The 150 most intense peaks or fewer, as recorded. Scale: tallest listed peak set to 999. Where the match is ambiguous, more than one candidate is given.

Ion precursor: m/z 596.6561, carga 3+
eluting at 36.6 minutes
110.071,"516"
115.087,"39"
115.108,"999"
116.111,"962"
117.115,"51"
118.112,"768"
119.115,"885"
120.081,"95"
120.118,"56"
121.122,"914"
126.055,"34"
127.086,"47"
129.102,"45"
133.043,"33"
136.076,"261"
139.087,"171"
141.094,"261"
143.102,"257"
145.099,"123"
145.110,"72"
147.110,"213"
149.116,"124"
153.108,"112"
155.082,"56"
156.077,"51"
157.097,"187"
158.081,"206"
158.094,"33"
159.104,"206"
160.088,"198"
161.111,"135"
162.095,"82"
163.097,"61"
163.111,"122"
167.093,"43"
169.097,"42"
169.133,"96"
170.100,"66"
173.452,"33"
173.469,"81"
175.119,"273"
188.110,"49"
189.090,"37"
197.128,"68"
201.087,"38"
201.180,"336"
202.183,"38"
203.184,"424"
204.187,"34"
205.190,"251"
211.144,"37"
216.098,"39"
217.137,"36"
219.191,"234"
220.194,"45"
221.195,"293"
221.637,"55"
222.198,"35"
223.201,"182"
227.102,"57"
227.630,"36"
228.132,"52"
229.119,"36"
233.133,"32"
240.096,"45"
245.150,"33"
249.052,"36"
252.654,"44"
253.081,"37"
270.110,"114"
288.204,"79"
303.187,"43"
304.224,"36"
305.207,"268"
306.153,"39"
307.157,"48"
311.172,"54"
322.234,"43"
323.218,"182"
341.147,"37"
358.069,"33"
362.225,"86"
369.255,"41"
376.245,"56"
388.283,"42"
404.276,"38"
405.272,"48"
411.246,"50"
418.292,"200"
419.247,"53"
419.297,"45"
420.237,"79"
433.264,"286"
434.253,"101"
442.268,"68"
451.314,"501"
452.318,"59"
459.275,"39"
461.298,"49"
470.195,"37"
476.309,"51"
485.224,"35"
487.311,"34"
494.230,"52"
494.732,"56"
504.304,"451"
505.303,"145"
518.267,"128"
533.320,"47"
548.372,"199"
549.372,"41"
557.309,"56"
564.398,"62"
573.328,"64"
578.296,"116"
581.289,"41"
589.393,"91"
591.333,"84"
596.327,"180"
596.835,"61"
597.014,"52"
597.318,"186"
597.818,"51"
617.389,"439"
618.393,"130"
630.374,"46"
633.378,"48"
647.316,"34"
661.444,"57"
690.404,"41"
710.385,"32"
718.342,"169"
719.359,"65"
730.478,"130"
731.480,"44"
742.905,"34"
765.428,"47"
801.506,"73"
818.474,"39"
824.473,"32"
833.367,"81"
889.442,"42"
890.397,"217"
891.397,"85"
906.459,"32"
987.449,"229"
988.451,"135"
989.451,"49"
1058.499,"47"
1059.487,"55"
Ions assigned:
175.12: y(1)
518.27: y(4)
647.32: y(5)
718.34: y(6)
833.37: y(7)
890.40: y(8)
987.45: y(9)
494.23: y(9)++
1058.50: y(10)
433.26: b(1)
504.30: b(2)
617.39: b(3)
730.48: b(4)
801.51: b(5)
158.09: y(1)-NH3
485.22: y(9)-H2O++
405.27: a(1)
476.31: a(2)
589.39: a(3)
270.11: int PGD
341.15: int APGD
115.11: reporter ion
116.11: reporter ion
117.12: reporter ion
118.11: reporter ion
119.12: reporter ion
120.12: reporter ion
121.12: reporter ion
494.73: y(9)++ isotope
505.30: b(2) isotope
618.39: b(3) isotope
731.48: b(4) isotope
891.40: y(8) isotope
988.45: y(9) isotope
989.45: y(9) 2nd isotope
Match: [+304.2054]-QALIAPGDAESQQR
Chance of being right: 0.99
Competing matches: nothing close
Mods: an iTRAQ 8-plex tag on the N-terminus | Molecular formula: C68[13C]7H126N23[15N]O26 | Theoretical neutral mass: 1786.9480 Da | Precursor error: -0.9 ppm | Backbone bonds with an ion: 11 of 13 | Stretches of unproven order: S11-Q13

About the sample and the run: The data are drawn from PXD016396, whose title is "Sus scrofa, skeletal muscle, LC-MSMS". The sample was obtained from Sus scrofa domesticus. The sample: run type: fraction series; strain: Duroc x Landrace x Large White crossbred; material: longissimus dorsi skeletal muscle; multiplexed diets: control (1.31% lysine), lysine deficiency (0.83% lysine), lysine rescue, pooled reference; fraction: 10. Peptides were generated by digestion with trypsin. Run on Orbitrap Fusion, fragmented with HCD.